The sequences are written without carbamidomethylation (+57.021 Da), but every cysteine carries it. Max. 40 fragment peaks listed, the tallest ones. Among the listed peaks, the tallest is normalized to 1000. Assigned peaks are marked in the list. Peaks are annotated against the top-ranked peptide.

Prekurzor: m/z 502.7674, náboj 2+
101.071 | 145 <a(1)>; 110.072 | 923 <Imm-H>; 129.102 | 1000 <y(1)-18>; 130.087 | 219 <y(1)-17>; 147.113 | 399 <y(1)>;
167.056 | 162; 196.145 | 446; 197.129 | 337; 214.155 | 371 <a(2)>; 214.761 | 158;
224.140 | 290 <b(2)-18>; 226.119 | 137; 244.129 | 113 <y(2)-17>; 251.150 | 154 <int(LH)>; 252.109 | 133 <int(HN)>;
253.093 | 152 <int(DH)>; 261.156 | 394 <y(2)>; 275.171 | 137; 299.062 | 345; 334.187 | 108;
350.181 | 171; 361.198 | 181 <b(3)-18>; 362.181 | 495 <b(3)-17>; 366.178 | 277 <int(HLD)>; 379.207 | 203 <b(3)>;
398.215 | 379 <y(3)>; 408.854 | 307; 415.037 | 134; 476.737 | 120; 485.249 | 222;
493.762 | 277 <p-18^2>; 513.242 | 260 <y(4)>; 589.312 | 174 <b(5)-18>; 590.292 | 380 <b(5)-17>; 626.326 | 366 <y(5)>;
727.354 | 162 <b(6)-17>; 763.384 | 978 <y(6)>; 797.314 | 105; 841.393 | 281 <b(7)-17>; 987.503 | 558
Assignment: QLHLDHNK (99%)
Formula: C43H69N15O13; Precursor error: +0.3 ppm; Backbone bonds with an ion: 6 of 7; Cleavage: one end was not made by the enzyme

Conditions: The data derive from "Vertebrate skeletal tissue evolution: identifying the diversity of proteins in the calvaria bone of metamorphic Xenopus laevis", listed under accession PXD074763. The sample comes from Xenopus laevis. Sample conditions: material: calvaria bone (frontoparietal); time: stage NF60 (metamorphic tadpole). Digestion of the proteins employed trypsin. Mass spectrometer used: Q Exactive HF-X. Peaks come from MaxQuant's processed lists, in which most multiply charged fragments are given as 1+.